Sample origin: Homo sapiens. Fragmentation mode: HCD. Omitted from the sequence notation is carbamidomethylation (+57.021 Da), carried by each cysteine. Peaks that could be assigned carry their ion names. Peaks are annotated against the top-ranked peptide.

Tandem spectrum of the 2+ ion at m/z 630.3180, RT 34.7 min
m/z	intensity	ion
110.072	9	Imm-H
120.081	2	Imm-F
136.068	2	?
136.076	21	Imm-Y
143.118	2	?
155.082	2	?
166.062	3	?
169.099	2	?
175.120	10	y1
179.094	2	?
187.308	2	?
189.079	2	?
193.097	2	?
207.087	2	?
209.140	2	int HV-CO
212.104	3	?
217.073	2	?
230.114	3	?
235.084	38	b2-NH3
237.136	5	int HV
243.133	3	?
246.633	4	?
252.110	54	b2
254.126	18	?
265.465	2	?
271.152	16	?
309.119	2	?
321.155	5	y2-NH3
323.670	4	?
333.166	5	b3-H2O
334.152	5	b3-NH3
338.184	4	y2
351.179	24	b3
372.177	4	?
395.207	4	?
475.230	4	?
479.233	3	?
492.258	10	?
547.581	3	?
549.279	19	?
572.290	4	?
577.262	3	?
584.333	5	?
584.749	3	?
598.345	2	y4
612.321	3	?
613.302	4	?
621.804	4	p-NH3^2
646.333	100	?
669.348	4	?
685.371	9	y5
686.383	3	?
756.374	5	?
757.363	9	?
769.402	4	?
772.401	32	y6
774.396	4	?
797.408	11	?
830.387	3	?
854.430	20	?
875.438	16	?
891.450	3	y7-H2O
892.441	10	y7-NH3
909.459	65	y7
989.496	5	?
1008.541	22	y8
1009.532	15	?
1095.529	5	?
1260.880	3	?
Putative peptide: NHVHSSFIYR, 99%
Formula: C57H82N18O15; Monoisotopic mass: 1258.6207 Da; Share of listed intensity explained: 48%; Source protein: Bone morphogenetic protein 5 (BMP5, P22003); Species: Homo sapiens; Order not shown by the fragments: N1-H2, F7-I8